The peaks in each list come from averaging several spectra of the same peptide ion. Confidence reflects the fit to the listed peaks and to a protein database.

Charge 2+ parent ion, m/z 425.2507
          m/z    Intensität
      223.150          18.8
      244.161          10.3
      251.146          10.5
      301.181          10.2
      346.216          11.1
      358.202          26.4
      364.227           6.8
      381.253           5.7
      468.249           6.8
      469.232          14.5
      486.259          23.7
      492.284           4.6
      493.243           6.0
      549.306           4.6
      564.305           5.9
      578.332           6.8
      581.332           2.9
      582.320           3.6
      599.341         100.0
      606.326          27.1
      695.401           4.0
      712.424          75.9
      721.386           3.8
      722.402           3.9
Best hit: HILQGGPK
Probability: 99%
Modified residues: none | Chemical formula: C38H64N12O10 | Explained intensity: 91% | Residues the ladder does not order: P7-K8
Peak assignments: a2 at 223.150 | y2 at 244.161 | b2 at 251.146 | y3 at 301.181 | b3-H2O at 346.216 | y4 at 358.202 | b3 at 364.227 | y5-NH3 at 469.232 | y5 at 486.259 | b4 at 492.284 | b5 at 549.306 | a6 at 578.332 | y6-NH3 at 582.320 | y6 at 599.341 | b6 at 606.326 | y7-NH3 at 695.401 | y7 at 712.424

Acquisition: Sample origin: Zea mays. Precursor fragmentation: CID.